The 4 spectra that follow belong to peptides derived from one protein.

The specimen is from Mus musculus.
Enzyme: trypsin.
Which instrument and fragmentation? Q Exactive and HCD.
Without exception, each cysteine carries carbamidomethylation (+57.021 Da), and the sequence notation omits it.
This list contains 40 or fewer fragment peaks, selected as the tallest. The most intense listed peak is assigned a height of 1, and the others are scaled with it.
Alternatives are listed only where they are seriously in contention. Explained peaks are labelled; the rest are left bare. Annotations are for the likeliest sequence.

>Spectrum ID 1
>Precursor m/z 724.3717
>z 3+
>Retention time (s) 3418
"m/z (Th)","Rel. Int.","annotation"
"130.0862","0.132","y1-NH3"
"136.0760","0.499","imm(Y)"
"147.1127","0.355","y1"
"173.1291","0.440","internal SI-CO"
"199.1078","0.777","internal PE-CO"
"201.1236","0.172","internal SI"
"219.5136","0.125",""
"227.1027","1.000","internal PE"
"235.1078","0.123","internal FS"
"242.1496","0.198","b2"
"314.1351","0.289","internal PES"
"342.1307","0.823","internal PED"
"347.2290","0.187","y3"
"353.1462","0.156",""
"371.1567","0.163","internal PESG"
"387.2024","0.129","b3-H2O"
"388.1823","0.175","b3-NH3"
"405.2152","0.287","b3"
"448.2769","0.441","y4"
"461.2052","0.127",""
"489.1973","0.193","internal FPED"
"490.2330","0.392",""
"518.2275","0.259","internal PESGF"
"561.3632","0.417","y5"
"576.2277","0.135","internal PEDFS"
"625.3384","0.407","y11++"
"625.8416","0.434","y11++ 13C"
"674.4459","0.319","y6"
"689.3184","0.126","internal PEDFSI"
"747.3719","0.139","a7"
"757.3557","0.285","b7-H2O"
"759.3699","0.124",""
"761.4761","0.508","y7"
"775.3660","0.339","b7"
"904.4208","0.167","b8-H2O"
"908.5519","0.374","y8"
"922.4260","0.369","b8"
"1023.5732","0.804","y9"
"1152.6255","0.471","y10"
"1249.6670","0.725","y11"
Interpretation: QLYPESGFPEDFSILTTVK (near certain, 99%)

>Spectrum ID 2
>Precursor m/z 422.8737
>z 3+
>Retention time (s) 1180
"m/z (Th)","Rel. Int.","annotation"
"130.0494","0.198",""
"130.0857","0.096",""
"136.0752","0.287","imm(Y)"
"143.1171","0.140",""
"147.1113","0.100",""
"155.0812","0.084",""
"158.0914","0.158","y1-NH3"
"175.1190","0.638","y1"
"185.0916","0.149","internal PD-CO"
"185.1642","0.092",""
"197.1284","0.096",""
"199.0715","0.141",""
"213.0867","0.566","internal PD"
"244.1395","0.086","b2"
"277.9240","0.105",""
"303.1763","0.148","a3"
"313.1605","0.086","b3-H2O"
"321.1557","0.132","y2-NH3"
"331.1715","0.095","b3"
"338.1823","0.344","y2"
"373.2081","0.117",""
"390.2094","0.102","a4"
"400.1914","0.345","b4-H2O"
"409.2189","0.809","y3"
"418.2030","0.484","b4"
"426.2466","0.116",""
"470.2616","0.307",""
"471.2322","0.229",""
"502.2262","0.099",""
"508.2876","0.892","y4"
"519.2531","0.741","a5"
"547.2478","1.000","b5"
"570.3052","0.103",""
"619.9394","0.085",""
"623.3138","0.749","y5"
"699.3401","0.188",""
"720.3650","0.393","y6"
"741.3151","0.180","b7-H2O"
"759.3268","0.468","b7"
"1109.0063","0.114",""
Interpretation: RSSSEPDVAYR (near certain, 99%)

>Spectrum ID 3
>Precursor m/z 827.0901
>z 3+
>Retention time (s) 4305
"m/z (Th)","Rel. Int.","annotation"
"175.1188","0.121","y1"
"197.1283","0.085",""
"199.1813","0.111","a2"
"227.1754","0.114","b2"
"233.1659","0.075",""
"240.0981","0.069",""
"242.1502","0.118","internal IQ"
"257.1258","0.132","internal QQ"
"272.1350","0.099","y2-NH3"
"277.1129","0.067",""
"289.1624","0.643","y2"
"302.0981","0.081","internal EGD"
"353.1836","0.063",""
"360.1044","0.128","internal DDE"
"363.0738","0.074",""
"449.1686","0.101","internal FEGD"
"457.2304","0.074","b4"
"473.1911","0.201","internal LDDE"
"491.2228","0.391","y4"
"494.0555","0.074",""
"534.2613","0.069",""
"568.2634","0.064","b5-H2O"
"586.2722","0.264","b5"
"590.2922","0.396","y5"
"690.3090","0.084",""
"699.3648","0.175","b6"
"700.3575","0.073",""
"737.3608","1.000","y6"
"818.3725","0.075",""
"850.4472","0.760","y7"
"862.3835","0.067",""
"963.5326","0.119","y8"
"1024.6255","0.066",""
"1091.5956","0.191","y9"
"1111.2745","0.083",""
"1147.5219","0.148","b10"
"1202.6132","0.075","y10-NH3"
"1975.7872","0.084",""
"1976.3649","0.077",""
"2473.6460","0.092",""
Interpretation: ILDDEIFEGDIQQLLFVSDNR (near certain, 99%)

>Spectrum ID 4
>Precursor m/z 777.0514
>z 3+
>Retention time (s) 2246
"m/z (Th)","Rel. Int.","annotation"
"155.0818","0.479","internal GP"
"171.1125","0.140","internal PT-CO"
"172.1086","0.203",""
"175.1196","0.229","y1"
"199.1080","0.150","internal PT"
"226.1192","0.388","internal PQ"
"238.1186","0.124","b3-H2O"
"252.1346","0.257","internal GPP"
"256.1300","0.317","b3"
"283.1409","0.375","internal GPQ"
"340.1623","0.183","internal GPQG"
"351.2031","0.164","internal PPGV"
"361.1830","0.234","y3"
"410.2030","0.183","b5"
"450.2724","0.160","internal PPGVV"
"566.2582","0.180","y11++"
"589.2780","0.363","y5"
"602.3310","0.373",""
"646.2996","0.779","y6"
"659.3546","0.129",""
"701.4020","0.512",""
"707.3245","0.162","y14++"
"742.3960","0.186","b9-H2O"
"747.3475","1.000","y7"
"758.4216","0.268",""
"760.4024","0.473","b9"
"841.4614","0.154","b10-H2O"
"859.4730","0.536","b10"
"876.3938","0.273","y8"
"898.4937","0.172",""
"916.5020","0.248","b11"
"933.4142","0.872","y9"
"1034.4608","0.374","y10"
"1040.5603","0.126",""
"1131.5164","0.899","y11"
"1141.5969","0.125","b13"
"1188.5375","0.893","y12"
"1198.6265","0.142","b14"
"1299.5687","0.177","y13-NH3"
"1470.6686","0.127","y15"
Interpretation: TGPPGPPGVVGPQGPTGETGPMGER (near certain, 99%)

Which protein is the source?
Collagen alpha-1(V) chain (Col5a1, O88207).